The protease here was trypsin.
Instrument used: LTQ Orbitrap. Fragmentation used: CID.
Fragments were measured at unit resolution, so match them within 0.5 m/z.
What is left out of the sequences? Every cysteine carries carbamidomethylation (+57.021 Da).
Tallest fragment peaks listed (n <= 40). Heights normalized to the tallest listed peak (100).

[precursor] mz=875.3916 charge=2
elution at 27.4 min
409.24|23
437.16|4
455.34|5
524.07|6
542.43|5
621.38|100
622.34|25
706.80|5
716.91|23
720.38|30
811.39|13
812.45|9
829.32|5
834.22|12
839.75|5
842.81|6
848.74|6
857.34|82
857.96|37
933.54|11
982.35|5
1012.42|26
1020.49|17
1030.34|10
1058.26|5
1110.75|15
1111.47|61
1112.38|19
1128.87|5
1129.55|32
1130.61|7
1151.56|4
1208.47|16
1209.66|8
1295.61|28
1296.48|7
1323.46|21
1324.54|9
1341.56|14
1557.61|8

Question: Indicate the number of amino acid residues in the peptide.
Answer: It contains 17 residues.

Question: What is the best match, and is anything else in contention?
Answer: {"EGMHSGMSGGVVPDSFR": 0.99}

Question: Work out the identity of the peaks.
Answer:
m/z 409.24: y3+
m/z 437.16: b4-H2O+
m/z 455.34: b4+
m/z 621.38: y5+
m/z 622.34: y5+ M+1
m/z 716.91: y14++
m/z 720.38: y6+
m/z 933.54: y9+
m/z 1012.42: b11-H2O+
m/z 1020.49: y10+
m/z 1030.34: b11+
m/z 1111.47: b12-H2O+
m/z 1112.38: b12-H2O+ M+1
m/z 1129.55: b12+
m/z 1130.61: b12+ M+1
m/z 1151.56: y11+
m/z 1208.47: y12+ or b13-H2O+
m/z 1295.61: y13+
m/z 1296.48: y13+ M+1
m/z 1323.46: b14-H2O+
m/z 1324.54: b14-H2O+ M+1
m/z 1341.56: b14+
m/z 1557.61: b16-H2O+

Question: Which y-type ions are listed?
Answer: y3, y5, y6, y9, y10, y11, y13 and y14.

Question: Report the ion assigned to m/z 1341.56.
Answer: m/z 1341.56, ion b14+, the first 14 residues (EGMHSGMSGGVVPD), charge 1+.